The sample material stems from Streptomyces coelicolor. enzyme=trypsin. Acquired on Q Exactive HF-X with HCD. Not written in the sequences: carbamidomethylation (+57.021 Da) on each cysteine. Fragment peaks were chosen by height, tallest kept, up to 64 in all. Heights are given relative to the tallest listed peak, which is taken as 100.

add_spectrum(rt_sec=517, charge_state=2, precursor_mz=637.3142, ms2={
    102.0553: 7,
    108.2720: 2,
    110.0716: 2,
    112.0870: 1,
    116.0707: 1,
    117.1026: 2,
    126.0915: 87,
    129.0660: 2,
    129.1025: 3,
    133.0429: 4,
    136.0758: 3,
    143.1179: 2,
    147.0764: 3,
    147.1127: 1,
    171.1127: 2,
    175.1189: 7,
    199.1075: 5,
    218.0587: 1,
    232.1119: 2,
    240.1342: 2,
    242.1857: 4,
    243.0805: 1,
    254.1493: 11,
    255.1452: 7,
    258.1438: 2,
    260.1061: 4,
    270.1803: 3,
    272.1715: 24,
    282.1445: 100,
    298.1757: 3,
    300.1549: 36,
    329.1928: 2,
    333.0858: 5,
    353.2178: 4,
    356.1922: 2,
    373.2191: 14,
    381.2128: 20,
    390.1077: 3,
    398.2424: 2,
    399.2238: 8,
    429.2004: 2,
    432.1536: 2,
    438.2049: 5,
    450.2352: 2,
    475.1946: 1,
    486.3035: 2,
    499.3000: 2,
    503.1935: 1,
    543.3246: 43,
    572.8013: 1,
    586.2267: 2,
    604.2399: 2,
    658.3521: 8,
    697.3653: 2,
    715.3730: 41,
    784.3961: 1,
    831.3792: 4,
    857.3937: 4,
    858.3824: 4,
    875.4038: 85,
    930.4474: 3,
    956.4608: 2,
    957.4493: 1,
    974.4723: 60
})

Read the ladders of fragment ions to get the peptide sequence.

From precursor m/z 637.3142 and charge 2+, the neutral mass comes to 1272.614 Da.

y series, reading in from the C-terminus, initial value water plus a proton (19.018):
y1 175.1189: +156.1011 = R
y2 272.1715: +97.0526 = P
y3 373.2191: +101.0476 = T
y4 486.3035: +113.0844 = L/I
y5 543.3246: +57.0211 = G
y6 658.3521: +115.0275 = D
y7 715.3730: +57.0209 = G
y8 875.4038: +160.0308 = C(+57.02)
y9 974.4723: +99.0685 = V
Step from the last y ion to MH+: 299.15 = a gap that fits L/I + W (order open)

b series from the N-terminal end, starting value H+ (1.007):
b2 300.1549: +299.1476 = a gap that fits L/I + W (order open)
b3 399.2238: +99.0689 = V

From these steps alone: [299.1476]VCGDGLTPR. Any L could be I.

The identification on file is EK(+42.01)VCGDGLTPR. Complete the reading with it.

299.1476: EK(+42.01), 299.148 by calculation
Calculated mass 1272.613 Da; observed 1272.614 Da.

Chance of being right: 99%
Matched peaks: b2-H2O at 282.1445, immonium K(ac)-NH3 at 126.0915, y8 at 875.4038, y9 at 974.4723, y5 at 543.3246, y7 at 715.3730, b2 at 300.1549, y2 at 272.1715, b3-H2O at 381.2128, y3 at 373.2191, b3 at 399.2238, y6 at 658.3521, a1 at 102.0553, y1 at 175.1189, y2-NH3 at 255.1452, internal-TP at 199.1075, y8++ at 438.2049, internal-CGD at 333.0858, internal-K(+42.01)V-CO at 242.1857, immonium C(cam) at 133.0429, internal-VC at 260.1061, y8-H2O at 857.3937, y8-NH3 at 858.3824, internal-CGDG at 390.1077, internal-K(+42.01)V at 270.1803, immonium K(ac) at 143.1179, y4 at 486.3035, internal-VCGD at 432.1536, y8-H2O++ at 429.2004, y9-H2O at 956.4608, y3-NH3 at 356.1922, y7-H2O at 697.3653, internal-GL at 171.1127, internal-VC-CO at 232.1119, internal-CG at 218.0587, y9-NH3 at 957.4493, immonium R-NH3 at 112.0870